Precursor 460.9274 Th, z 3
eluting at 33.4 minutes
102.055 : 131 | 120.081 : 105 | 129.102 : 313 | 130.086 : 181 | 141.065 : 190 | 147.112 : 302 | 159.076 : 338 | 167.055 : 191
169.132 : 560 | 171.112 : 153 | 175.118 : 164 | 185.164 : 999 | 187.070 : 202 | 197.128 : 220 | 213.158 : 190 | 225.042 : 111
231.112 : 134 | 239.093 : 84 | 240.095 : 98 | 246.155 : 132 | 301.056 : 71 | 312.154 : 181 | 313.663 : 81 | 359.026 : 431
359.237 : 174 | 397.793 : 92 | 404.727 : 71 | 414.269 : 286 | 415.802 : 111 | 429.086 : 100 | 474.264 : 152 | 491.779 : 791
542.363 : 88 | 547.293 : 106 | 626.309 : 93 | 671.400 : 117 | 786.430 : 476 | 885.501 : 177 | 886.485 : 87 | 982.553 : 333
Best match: VLGEPVDEKGPIK (99%)
Molecular formula: C62H105N15O20
Error: -4.1 ppm
Cleavages seen: 8 of 12
Taxon: Nitrospira moscoviensis
Precursor neutral mass: 1379.760 Da
Termini: one end was not made by the enzyme
Order not shown by the fragments: V1-L2, G3-E4, G10-I12
Assignments: Imm-E (102.055); y1-H2O (129.102); y1-NH3 (130.086); y1 (147.112); int(GE-CO) (159.076); int(PV-CO) (169.132); int(LG) (171.112); a2 (185.164); int(GE) (187.070); int(PV) (197.128); b2 (213.158); int(PVD) (312.154); y4 (414.269); y9²⁺ (491.779); y5 (542.363); y10-H2O²⁺ (547.293); int(PVDEKG) (626.309); y6 (671.400); y7 (786.430); y8 (885.501); y9 (982.553)

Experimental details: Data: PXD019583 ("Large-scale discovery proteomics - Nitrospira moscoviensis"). The sample is from Nitrospira moscoviensis. The sample: run type: fraction series; strain: M-1; genome: NZ_CP011801.1; material: cells; medium: NOB mineral salts medium with nitrite; setting: membrane bioreactor, steady state; extract: soluble protein fraction, high pH reversed-phase fractionated; fraction: high pH fraction 2. The peptides result from digestion with trypsin. Recorded on Q Exactive.